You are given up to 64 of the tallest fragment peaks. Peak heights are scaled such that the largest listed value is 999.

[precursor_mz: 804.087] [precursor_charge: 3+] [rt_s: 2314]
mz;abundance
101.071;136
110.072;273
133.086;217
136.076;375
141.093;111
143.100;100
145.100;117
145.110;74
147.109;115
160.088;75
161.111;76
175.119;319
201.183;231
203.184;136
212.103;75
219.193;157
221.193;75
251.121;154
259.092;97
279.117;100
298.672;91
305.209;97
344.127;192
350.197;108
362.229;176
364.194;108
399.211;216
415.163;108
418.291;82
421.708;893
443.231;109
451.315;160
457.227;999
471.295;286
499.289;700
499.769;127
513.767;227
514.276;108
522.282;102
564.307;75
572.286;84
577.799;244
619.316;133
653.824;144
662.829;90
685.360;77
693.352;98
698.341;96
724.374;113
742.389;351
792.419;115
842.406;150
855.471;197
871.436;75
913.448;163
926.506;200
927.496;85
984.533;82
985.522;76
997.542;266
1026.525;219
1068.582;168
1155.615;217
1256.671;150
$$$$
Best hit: [iTRAQ8plex]-GHPMDALQTSAAALGLYYAR
Assignment confidence: 0.99
PTMs: an iTRAQ 8-plex tag on the N-terminus
Formula: C100[13C]7H168N29[15N]O31S
Calculated monoisotopic mass: 2409.2418 Da
Matched intensity: 67%
Bond coverage: 17 of 19
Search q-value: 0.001
Protein match: Citrate synthase (MAE_05230, B0JP34)
Taxon: Microcystis aeruginosa
Observed mass: 2409.239 Da
Order not fixed by the main ion series: Y17-A19
Marked peaks: Imm-Q (101.07) | Imm-H (110.07) | Imm-Y (136.08) | y(1) (175.12) | b(3)^2+ (298.67) | cleaved tag (305.21) | int PMD (344.13) | b(1) (362.23) | b(4)^2+ (364.19) | int PMDA (415.16) | b(5)^2+ (421.71) | b(6)^2+ (457.23) | a(2) (471.30) | b(2) (499.29) | b(7)^2+ (513.77) | y(4) (572.29) | b(8)^2+ (577.80) | b(9)-H2O^2+ (619.32) | b(10)-H2O^2+ (662.83) | y(5) (685.36) | b(11)-H2O^2+ (698.34) | y(6) (742.39) | b(5) (842.41) | y(7) (855.47) | b(6) (913.45) | y(8) (926.51) | y(9) (997.54) | b(7) (1026.53) | y(10) (1068.58) | y(11) (1155.62) | y(12) (1256.67)

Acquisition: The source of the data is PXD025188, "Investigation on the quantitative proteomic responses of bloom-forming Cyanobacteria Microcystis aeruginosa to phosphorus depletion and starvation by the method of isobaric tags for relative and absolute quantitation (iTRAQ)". The sample derives from Microcystis aeruginosa. Cells ground in liquid nitrogen, TCA/acetone precipitation, SDT lysis, FASP trypsin digestion, 8-plex iTRAQ labelling, pooled, SCX fractionation into 15 fractions, C18 nanoLC-MS/MS (60 min) on Q Exactive, positive mode, top-10 HCD. Experimental condition: strain: FACHB-905; material: cells; medium: BG-11 with varied phosphorus; time: 7 days; mixed conditions: phosphorus 5.4 mg/L (2 replicates), 0.054 mg/L (3 replicates), 0 mg/L (3 replicates); fraction: SCX fraction 10. Proteins were digested with trypsin. Setup: Q Exactive HF, HCD.